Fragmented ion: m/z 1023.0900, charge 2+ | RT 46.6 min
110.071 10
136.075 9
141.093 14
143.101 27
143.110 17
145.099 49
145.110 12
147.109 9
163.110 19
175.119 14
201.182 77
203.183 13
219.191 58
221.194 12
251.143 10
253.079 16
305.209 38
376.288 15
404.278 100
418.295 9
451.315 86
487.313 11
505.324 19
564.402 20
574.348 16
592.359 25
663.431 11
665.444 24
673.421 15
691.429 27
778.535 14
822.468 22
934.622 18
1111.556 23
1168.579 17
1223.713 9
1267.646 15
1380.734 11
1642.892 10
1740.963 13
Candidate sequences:
- (itraq8)-VTSVMSSDGVLTIK(itraq8)	99%
PTMs: an iTRAQ 8-plex tag on the N-terminus and an iTRAQ 8-plex tag on K14 | Calculated mass: 2044.1700 Da | Precursor error: -2.2 ppm | Explained intensity: 57% | From protein: SHSP domain-containing protein (C7M84_019848, A0A3R7NMZ6) | Neutral mass: 2044.165 Da | Stretches of unproven order: S6-D8
Annotated peaks:
- intact tag, 305.209
- a1, 376.288
- b1, 404.278
- y1, 451.315
- b2-H2O, 487.313
- b2, 505.324
- y2, 564.402
- b3-H2O, 574.348
- b3, 592.359
- a4, 663.431
- y3, 665.444
- b4-H2O, 673.421
- b4, 691.429
- y4, 778.535
- b5, 822.468
- y6, 934.622
- b8, 1111.556
- b9, 1168.579
- y9, 1223.713
- b10, 1267.646
- b11, 1380.734

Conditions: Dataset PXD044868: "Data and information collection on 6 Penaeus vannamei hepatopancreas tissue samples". Source species: Penaeus vannamei. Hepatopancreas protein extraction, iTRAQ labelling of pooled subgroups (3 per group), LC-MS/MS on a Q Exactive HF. Experimental condition: material: hepatopancreas; treatment: white spot syndrome virus infection; time: 12 h post infection. The proteins underwent trypsin digestion. The data come from Q Exactive HF.